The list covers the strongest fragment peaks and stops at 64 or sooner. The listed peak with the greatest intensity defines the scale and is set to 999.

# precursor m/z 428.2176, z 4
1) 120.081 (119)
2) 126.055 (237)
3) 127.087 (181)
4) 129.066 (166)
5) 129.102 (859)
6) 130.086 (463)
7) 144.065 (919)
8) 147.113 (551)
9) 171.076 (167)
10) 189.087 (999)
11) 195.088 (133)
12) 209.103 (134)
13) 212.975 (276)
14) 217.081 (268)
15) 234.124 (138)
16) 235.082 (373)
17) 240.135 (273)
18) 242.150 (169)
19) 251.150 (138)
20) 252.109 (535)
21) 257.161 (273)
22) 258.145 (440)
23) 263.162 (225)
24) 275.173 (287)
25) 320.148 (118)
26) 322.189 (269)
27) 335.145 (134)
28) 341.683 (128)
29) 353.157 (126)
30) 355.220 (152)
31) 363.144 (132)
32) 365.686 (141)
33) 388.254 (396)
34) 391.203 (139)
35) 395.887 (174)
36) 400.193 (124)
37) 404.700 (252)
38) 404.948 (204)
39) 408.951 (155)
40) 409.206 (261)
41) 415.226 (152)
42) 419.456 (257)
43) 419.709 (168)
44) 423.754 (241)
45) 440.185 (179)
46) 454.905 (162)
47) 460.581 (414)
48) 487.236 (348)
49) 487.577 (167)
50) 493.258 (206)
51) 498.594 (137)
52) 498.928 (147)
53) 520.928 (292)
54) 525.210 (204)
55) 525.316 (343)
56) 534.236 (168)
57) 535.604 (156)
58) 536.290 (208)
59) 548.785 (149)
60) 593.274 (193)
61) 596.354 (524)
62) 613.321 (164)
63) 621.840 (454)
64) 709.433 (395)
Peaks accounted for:
147.113,y1 +K
275.173,y2 +Q
388.254,y3 +L
525.316,y4 +H
263.162,y4 2+
596.354,y5 +A
709.433,y6 +L
355.220,y6 2+
423.754,y7 2+ +H
395.887,y10 3+ +PQN
621.840,y11 2+ +G
460.581,y12 3+ +H
498.594,y13 3+ +N
217.081,b2 +DT
525.210,b5 +NHG
593.274,b11 2+
129.102,y1-H2O
130.086,y1-NH3
257.161,y2-H2O
258.145,y2-NH3
536.290,y9-NH3 2+
613.321,y11-NH3 2+
189.087,a2
195.088,internal-HG
209.103,internal-AH
242.150,internal-LQ
251.150,internal-HL
252.109,internal-NH
322.189,internal-HLA
335.145,internal-TNH-H2O
353.157,internal-TNH
498.928,y13 3+ M+1
Putative peptide: DTNHGPQNHLAHLQK (confidence 0.99)
Mods: none
Cleavages seen: 11 of 14
Protein's organism: Bos taurus
Precursor neutral mass: 1708.841 Da

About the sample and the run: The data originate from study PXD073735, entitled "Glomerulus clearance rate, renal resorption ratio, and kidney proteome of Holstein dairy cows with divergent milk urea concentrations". The sample was sourced from Bos taurus. The sample: strain: German Holstein; material: kidney cortex and medulla; medium: total mixed ration, 15% crude protein. Protease used: trypsin. The instrument used was Q Exactive HF.